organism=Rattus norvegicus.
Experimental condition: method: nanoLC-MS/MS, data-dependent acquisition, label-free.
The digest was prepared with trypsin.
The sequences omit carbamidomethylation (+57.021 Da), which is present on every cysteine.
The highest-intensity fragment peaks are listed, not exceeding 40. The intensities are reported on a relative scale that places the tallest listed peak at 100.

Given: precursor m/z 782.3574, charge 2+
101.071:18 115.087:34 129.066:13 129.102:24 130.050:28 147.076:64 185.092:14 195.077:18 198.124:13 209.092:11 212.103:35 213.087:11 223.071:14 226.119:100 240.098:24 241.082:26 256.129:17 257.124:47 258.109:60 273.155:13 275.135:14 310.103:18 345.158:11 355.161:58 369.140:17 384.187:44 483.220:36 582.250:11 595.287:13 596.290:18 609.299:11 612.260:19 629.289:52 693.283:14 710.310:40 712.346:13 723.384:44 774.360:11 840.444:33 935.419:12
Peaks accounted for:
  147.076 y1 +Q
  275.135 y2 +Q
  629.289 y5 +PQE
  212.103 b2 +NP
  582.250 b6
  710.310 b7 +Q
  935.419 b9 +PQ
  129.066 y1-H2O
  130.050 y1-NH3
  257.124 y2-H2O
  258.109 y2-NH3
  612.260 y5-NH3
  195.077 b2-NH3
  310.103 b3-NH3
  693.283 b7-NH3
  256.129 int(PSA)
  355.161 int(PQE)
  384.187 int(PSAQ)
  483.220 int(QPQE)
  609.299 int(PSAQPQ)
  101.071 imm. Q
Suggested sequence: NPDPSAQPQPQEQQ
Probability correct: 90%
PTMs: none
Error: +2.6 ppm
Bonds covered: 6 of 13
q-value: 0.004
Species: Rattus norvegicus
Neutral mass: 1562.700 Da
Peptide ends: one end was not made by the enzyme